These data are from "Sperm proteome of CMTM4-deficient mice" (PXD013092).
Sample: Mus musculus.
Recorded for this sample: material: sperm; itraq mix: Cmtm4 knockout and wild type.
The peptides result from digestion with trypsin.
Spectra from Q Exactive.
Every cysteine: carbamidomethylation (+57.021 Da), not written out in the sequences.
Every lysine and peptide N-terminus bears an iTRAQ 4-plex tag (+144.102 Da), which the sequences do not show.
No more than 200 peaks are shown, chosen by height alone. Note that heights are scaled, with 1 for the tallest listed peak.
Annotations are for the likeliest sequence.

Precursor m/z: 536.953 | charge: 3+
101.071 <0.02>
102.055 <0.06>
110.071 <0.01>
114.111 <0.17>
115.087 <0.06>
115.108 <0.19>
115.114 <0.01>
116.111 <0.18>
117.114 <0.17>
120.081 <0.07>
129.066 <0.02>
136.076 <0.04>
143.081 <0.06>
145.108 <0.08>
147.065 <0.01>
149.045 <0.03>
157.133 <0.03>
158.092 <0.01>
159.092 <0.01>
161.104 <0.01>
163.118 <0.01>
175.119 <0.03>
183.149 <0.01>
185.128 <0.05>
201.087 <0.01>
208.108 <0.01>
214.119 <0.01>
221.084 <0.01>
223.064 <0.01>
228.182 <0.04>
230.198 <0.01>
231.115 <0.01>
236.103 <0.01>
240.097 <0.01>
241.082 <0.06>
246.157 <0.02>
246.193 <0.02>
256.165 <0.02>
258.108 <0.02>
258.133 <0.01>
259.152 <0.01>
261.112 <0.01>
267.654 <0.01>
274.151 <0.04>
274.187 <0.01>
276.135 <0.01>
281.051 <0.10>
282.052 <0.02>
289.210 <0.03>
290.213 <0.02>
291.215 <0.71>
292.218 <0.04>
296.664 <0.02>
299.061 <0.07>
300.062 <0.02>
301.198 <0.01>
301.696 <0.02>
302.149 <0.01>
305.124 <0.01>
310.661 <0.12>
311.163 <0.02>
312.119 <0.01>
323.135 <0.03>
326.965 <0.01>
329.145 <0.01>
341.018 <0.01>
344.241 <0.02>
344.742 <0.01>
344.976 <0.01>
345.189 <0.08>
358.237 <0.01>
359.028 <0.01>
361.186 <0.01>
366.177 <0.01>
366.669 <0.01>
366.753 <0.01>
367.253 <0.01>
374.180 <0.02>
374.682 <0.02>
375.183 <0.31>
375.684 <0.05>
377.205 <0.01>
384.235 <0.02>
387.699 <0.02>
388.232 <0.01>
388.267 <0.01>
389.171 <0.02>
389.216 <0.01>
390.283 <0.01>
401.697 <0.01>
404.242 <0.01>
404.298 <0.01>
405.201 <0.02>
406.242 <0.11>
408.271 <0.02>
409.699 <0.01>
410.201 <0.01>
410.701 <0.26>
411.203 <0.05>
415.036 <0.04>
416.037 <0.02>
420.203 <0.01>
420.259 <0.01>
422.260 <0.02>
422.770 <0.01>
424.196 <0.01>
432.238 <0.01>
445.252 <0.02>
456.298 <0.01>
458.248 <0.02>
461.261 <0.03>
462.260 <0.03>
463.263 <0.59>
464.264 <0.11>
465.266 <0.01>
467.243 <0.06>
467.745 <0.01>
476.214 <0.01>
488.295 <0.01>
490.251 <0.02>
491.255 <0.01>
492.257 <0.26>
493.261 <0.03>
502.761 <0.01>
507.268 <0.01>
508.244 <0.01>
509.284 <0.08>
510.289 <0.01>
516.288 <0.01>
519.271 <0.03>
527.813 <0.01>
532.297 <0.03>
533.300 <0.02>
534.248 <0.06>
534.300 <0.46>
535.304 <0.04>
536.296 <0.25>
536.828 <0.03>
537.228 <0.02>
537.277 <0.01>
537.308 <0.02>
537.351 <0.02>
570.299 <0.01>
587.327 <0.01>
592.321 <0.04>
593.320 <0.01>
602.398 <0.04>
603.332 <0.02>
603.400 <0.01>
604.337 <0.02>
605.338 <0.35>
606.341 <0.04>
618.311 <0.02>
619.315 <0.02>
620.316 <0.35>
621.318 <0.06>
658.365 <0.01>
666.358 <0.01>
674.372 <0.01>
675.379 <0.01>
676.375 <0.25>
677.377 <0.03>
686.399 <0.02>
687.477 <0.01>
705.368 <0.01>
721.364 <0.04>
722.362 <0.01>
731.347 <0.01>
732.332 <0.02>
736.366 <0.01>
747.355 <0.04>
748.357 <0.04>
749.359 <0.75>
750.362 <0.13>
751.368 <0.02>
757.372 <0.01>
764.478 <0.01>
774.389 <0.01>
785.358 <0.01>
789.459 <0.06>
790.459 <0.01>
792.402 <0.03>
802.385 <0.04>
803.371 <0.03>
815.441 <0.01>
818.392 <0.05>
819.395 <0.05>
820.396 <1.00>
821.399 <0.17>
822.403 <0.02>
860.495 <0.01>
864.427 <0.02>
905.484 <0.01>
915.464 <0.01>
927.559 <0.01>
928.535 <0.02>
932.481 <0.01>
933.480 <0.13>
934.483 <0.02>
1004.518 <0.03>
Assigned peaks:
m/z 101.071: imm Q
m/z 102.055: imm E
m/z 114.111: reporter ion
m/z 115.087: AA-CO internal
m/z 115.108: reporter ion
m/z 115.114: reporter ion
m/z 116.111: reporter ion
m/z 117.114: reporter ion
m/z 120.081: imm F
m/z 129.066: AG internal
m/z 143.081: AA internal
m/z 145.108: tag ion
m/z 157.133: AL-CO internal
m/z 185.128: AL internal
m/z 201.087: EA internal
m/z 214.119: AAA internal
m/z 240.097: QE-H2O internal
m/z 246.157: a1
m/z 256.165: ALA internal
m/z 258.108: QE internal
m/z 267.654: y4 2+
m/z 274.151: b1
m/z 274.187: y1-NH3
m/z 276.135: FQ internal
m/z 291.215: y1
m/z 292.218: y1 isotope
m/z 329.145: QEA internal
m/z 345.189: b2
m/z 388.232: y2-H2O
m/z 389.216: y2-NH3
m/z 406.242: y2
m/z 445.252: y3-H2O
m/z 463.263: y3
m/z 464.264: y3 isotope
m/z 465.266: y3 2nd isotope
m/z 476.214: AFQE internal
m/z 492.257: b3
m/z 493.261: b3 isotope
m/z 516.288: y4-H2O
m/z 534.300: y4
m/z 535.304: y4 isotope
m/z 587.327: y5-H2O
m/z 592.321: a4
m/z 593.320: a4 isotope
m/z 605.338: y5
m/z 606.341: y5 isotope
m/z 620.316: b4
m/z 621.318: b4 isotope
m/z 658.365: y6-H2O
m/z 676.375: y6
m/z 677.377: y6 isotope
m/z 721.364: a5
m/z 722.362: a5 isotope
m/z 731.347: b5-H2O
m/z 732.332: b5-NH3
m/z 749.359: b5
m/z 750.362: b5 isotope
m/z 751.368: b5 2nd isotope
m/z 789.459: y7
m/z 790.459: y7 isotope
m/z 792.402: a6
m/z 802.385: b6-H2O
m/z 803.371: b6-NH3
m/z 820.396: b6
m/z 821.399: b6 isotope
m/z 822.403: b6 2nd isotope
m/z 860.495: y8
m/z 905.484: a7
m/z 915.464: b7-H2O
m/z 933.480: b7
m/z 934.483: b7 isotope
m/z 1004.518: b8
Best hit: EAFQEALAAAGDK
P(correct): 0.99
Runners-up: -
PTMs: only the fixed ones
Formula: C65[13C]6H113N17[15N]2O23
Intensity explained: 69%
Bonds covered: 12 of 12
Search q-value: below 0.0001
From protein: Thioredoxin (Txn, P10639)
Location: 9-21
Taxon: Mus musculus
Neutral mass: 1607.837 Da